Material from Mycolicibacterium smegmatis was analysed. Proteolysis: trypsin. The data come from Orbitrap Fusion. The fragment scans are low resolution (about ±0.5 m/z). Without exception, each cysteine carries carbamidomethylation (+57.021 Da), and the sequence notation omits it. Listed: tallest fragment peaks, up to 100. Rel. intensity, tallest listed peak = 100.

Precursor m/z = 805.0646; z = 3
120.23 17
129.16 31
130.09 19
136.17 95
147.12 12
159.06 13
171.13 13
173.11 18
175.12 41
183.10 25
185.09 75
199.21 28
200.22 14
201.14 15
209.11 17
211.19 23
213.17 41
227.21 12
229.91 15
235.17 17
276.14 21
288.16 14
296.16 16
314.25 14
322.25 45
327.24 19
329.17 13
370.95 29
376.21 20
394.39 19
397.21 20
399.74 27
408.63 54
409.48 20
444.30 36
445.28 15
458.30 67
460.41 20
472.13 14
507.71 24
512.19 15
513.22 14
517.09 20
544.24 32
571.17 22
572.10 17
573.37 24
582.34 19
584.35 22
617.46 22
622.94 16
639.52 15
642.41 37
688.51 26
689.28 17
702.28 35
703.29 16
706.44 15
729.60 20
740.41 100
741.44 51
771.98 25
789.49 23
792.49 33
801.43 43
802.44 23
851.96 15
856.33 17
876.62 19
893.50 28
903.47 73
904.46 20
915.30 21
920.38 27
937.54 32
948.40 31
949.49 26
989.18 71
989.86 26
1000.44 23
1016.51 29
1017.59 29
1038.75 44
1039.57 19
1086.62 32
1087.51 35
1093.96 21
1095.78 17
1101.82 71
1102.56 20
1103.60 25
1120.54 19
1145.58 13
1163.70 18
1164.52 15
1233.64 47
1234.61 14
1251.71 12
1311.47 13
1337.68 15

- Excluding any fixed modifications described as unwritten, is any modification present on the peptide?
  Negative.

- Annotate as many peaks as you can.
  {"y1": 175.12, "y5++": 322.25, "y6": 740.41, "y7": 903.47, "y8": 1016.51, "y9": 1087.51, "y9++": 544.24, "y11": 1337.68, "b6": 702.28, "b7": 801.43, "b8": 948.40, "b10++": 582.34, "b10-H2O": 1145.58, "imm(F)": 120.23, "imm(Y)": 136.17, "b6 isotope": 703.29, "y6 isotope": 741.44, "b7 isotope": 802.44, "y7 isotope": 904.46}

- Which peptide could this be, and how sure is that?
  DRDIAMVFQSYALYPHMTVR - near certain, 98%

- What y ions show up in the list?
  y1, y5, y6, y7, y8, y9 and y11.

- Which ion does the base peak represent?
  The identity of the m/z 740.41 peak is y6: the last 6 residues (PHMTVR), charge 1+.

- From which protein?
  Trehalose import ATP-binding protein SugC (sugC, I7FJ82), residues 79 to 98.

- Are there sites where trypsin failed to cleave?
  The number of missed sites is 1: after R2.